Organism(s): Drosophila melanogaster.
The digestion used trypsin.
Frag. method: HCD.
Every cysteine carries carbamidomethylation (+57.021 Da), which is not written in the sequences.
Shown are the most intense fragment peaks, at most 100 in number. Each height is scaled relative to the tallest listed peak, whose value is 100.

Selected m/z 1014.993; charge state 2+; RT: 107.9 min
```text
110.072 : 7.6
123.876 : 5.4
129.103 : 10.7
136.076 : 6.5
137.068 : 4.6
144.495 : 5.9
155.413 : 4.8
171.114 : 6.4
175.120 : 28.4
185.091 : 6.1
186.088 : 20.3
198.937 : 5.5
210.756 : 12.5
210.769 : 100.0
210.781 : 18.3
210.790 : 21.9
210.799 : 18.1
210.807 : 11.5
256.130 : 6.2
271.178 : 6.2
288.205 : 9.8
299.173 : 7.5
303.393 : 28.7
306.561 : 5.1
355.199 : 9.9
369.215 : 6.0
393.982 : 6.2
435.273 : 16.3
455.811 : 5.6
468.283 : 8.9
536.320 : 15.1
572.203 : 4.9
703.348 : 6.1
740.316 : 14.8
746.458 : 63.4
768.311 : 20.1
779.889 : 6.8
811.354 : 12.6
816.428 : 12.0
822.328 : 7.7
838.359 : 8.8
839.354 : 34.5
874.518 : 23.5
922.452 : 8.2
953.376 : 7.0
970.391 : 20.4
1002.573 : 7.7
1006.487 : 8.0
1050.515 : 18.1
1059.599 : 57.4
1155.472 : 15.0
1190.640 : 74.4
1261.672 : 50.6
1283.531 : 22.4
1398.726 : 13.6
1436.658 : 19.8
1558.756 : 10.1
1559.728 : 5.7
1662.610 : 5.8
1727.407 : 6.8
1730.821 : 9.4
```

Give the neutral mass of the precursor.
Taking the proton mass 1.00728 off the m/z and then multiplying by 2 gives 2027.971 Da.

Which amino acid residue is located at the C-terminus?
Residue: arginine (R).

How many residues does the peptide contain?
Peptide length = 18 residues.

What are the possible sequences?
ANIGDCHAMGQQPLTFLR
Reliability: almost certain

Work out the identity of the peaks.
H immonium 110.072
internal IG 171.114
y1 175.120
b2 186.088
a3 271.178
y2 288.205
b3 299.173
y3 435.273
y4 536.320
a7 740.316
y6 746.458
b7 768.311
y13++ 779.889
a8 811.354
b8-NH3 822.328
b8 839.354
y7 874.518
y16++ 922.452
b9 970.391
y8 1002.573
precursor-NH3++ 1006.487
y9 1059.599
b11 1155.472
y10 1190.640
y11 1261.672
b12 1283.531
y12 1398.726
y13 1558.756
y15 1730.821

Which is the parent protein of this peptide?
alanine transaminase (Alat, Q9VYD9), residues 146 to 163.

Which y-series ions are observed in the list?
y1, y2, y3, y4, y6, y7, y8, y9, y10, y11, y12, y13, y15 and y16.

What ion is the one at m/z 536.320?
Assignment for m/z 536.320: y4, i.e. the last 4 residues (TFLR), charge 1+.

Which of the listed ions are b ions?
b2, b3, b7, b8, b9, b11 and b12.